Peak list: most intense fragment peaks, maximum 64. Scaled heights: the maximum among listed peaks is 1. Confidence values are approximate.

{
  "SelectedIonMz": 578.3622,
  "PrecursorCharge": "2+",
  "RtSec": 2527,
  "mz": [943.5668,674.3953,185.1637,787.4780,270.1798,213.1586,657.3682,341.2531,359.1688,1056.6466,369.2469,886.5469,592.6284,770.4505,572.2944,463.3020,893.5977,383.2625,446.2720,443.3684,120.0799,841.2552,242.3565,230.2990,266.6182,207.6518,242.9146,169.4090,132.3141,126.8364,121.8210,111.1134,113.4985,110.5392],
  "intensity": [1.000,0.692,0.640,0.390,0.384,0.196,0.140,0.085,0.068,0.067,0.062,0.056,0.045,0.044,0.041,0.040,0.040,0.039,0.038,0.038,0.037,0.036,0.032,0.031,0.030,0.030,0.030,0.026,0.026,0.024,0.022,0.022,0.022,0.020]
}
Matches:
* VIGVLPNFLR[Dimethyl] (prob. 85%)
Mods: dimethylation on R10; Intensity explained: 89%; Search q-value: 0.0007; Taxon: Flavobacterium johnsoniae; Order not shown by the fragments: P6-N7, F8-R10
Annotated peaks: 120.08 = F immonium | 185.16 = a2 | 213.16 = b2 | 270.18 = b3 | 341.25 = a4 | 359.17 = int(PNF) | 369.25 = b4 | 383.26 = int(IGVL) | 446.27 = y3-NH3 | 463.30 = y3 | 657.37 = y5-NH3 | 674.40 = y5 | 770.45 = y6-NH3 | 787.48 = y6 | 886.55 = y7 | 943.57 = y8 | 1056.65 = y9

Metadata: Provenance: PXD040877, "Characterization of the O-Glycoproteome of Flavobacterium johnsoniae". Sample species: Flavobacterium johnsoniae UW101. Recorded for this sample: strain: UW101; material: soluble fraction; extract: SDS-PAGE gel bands, trypsin digest. Protein cleavage by trypsin. Instrument: Orbitrap Fusion Lumos.